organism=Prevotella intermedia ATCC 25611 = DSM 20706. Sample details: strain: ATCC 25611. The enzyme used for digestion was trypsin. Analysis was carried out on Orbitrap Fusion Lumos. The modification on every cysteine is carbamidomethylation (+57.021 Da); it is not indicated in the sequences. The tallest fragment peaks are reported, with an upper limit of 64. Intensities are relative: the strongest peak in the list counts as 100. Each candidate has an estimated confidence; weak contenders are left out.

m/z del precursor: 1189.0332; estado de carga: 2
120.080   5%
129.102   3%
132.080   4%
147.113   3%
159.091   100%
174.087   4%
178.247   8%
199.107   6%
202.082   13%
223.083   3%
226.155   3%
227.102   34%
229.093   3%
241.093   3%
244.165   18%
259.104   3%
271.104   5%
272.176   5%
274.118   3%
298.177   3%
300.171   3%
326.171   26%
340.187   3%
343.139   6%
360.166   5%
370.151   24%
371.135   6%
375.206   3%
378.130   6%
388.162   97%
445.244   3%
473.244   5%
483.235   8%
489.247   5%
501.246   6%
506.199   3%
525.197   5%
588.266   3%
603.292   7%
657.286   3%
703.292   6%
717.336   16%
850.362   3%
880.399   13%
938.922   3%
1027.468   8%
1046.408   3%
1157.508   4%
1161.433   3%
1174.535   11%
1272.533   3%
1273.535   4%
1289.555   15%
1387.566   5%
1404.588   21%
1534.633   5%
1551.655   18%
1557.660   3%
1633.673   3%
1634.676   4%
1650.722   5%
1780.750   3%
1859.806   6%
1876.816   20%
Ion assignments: {"immonium F": 120.080, "y1-H2O": 129.102, "y1": 147.113, "immonium W": 159.091, "a2": 174.087, "int PE-CO": 199.107, "b2": 202.082, "y2-H2O": 226.155, "int PE": 227.102, "int NN": 229.093, "y2": 244.165, "int WL-CO": 272.176, "int SW": 274.118, "int WL": 300.171, "int PEV": 326.171, "int LPE": 340.187, "a3": 360.166, "b3-H2O": 370.151, "b3-NH3": 371.135, "y3": 375.206, "int FN[+0.9840]D": 378.130, "b3": 388.162, "b4-H2O": 483.235, "y4": 489.247, "b4": 501.246, "int YNNN": 506.199, "int FN[+0.9840]DF": 525.197, "int PEVFN[+0.9840]": 588.266, "y5": 603.292, "int PEVFN[+0.9840]D": 703.292, "y6": 717.336, "y7": 880.399, "y15++": 938.922, "y8": 1027.468, "y9-NH3": 1157.508, "y9": 1174.535, "y10-NH3": 1272.533, "y10-NH3 isotope": 1273.535, "y10": 1289.555, "y11-NH3": 1387.566, "y11": 1404.588, "y12-NH3": 1534.633, "y12": 1551.655, "y13": 1650.722, "y15-NH3": 1859.806, "y15": 1876.816}
Best candidate: NSWLPEVFN[+0.9840]DFFYNNNMPK
P(correct): 0.98
Mods: deamidation on N9
Theoretical neutral mass: 2376.0521 Da
Error: -0.1 ppm
Share of listed intensity explained: 89%
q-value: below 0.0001
Observed mass: 2376.052 Da
Residues the ladder does not order: N1-S2, P5-E6